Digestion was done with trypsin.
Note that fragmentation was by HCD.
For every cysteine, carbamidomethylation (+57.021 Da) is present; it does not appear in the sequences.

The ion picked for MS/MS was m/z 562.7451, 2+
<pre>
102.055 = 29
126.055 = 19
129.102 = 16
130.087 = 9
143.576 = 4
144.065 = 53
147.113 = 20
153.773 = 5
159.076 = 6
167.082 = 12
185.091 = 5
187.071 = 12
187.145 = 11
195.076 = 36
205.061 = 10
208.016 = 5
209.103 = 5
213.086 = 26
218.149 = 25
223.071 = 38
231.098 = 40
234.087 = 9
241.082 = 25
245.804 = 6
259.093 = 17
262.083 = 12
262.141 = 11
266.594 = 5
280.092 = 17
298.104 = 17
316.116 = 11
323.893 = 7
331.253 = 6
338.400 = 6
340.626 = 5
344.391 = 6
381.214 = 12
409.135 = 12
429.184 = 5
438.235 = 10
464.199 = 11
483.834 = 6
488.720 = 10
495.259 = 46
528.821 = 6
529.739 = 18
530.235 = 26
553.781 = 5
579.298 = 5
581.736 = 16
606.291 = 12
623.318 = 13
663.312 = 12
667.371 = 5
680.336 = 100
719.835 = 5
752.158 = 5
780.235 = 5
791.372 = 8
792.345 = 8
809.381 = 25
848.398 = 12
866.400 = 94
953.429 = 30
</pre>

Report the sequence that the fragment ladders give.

For precursor m/z 562.7451 and charge 2+: neutral mass 1123.476 Da.

Beginning at water plus a proton (19.018), read the y ions from the C-terminus:
y1 147.113: +128.095 = K
y2 218.149: +71.036 = A
y3 381.214: +163.065 = Y
y4 438.235: +57.021 = G
y5 495.259: +57.024 = G
y6 623.318: +128.059 = Q
y7 680.336: +57.018 = G
y8 809.381: +129.045 = E
y9 866.400: +57.019 = G
y10 953.429: +87.029 = S
Between the last y ion and the whole peptide (MH+): 171.05 = perhaps G + N (order unknown)

Beginning at a proton (1.007), read the b ions from the N-terminus:
b2 259.093: +258.086 = a mass that would fit E + E
b3 316.116: +57.023 = G

These steps get as far as [171.05 Da]SGEGQGGYAK, leaving the gaps open.

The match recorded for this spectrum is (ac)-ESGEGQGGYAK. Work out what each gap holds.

171.05: (ac)-E, 171.053 by calculation
Total: 1123.478 Da calculated, 1123.476 Da from the precursor.

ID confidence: 99%
Labelled peaks: y1 (147.113), y2 (218.149), y3 (381.214), y4 (438.235), y5 (495.259), y6 (623.318), y7 (680.336), y8 (809.381), y9 (866.400), y10 (953.429), b2 (259.093), b3 (316.116), y1-H2O (129.102), y1-NH3 (130.087), y6-NH3 (606.291), y7-NH3 (663.312), y8-H2O (791.372), y8-NH3 (792.345), y9-H2O (848.398), b2-H2O (241.082), b3-H2O (298.104), a1 (144.065), a2 (231.098), internal GE-CO (159.076), internal GE (187.071), E immonium (102.055)